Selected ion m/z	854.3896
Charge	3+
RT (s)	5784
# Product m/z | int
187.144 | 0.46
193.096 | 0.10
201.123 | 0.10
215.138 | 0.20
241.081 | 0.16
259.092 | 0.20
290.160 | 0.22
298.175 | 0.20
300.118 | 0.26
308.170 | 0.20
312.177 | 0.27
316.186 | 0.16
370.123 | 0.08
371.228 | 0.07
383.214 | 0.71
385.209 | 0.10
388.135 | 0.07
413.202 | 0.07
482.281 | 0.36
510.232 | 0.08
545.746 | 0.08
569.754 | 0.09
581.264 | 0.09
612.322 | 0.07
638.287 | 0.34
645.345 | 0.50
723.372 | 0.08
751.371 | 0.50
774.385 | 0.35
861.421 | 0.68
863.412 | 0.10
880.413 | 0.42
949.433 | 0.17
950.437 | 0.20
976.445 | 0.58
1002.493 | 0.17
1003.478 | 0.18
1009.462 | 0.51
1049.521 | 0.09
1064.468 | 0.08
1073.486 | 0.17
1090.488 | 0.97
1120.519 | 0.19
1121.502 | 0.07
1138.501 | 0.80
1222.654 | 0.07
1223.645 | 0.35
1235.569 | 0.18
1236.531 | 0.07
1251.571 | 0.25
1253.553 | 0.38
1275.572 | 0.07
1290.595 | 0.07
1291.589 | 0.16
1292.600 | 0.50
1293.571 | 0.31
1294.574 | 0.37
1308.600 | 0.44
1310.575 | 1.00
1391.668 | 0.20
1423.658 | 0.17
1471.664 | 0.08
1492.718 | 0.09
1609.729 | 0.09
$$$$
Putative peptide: GLHSDQIEEELGYNDSEYVAHR
ID confidence: 0.99
Modified residues: none
Elemental formula: C109H161N31O41
Theoretical neutral mass: 2560.1466 Da
Taxon: Saccharomyces cerevisiae
Neutral mass: 2560.147 Da
Peak assignments: int(EE-H2O) 241.081; int(EE) 259.092; b3-H2O 290.160; b3 308.170; y2 312.177; int(EEE-H2O) 370.123; y3 383.214; int(EEE) 388.135; y4 482.281; b5 510.232; y9^2 545.746; b10^2 569.754; b6 638.287; y5 645.345; a7 723.372; b7 751.371; y6 774.385; y7 861.421; b8 880.413; y8 976.445; b9 1009.462; y9 1090.488; b10 1138.501; y10-NH3 1236.531; b11 1251.571; y10 1253.553; b12-H2O 1290.595; b12-NH3 1291.589; b12 1308.600; y11 1310.575; y12 1423.658; b13 1471.664

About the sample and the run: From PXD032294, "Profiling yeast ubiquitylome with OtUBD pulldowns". Biological source: Saccharomyces cerevisiae. Conditions of this sample: material: whole cell lysate, affinity pulldown eluate; medium: YPD; time: mid-exponential phase. The sample was digested using trypsin. Which instrument? Q Exactive.